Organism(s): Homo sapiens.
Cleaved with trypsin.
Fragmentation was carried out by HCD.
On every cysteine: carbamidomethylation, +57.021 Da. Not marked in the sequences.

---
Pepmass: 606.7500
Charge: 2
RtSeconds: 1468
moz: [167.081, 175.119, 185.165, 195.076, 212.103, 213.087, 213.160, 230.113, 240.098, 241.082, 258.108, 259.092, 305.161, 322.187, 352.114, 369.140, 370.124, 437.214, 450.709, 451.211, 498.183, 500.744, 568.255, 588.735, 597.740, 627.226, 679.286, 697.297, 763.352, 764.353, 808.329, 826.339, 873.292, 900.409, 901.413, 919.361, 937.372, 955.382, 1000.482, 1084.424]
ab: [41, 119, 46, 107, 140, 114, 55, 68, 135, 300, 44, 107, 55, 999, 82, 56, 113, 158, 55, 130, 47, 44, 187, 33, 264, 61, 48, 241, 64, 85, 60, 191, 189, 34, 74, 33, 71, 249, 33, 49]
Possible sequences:
1. QEEEEMDFR (prob. 99%)
Theoretical neutral mass: 1211.4765 Da; Intensity explained: 77%; Bond coverage: 8 of 8; From protein: RAC-alpha serine/threonine-protein kinase (AKT1, P31749); Taxon: Homo sapiens; Neutral mass: 1211.485 Da; Order not shown by the fragments: none
Annotation:
175.119	y1
230.113	a2
240.098	b2-H2O
241.082	b2-NH3
258.108	b2
259.092	int. EE
305.161	y2-NH3
322.187	y2
369.140	b3-H2O
370.124	b3-NH3
437.214	y3
498.183	b4-H2O
568.255	y4
597.740	parent-H2O 2+
627.226	b5-H2O
679.286	y5-H2O
697.297	y5
808.329	y6-H2O
826.339	y6
873.292	b7-H2O
937.372	y7-H2O
955.382	y7
1084.424	y8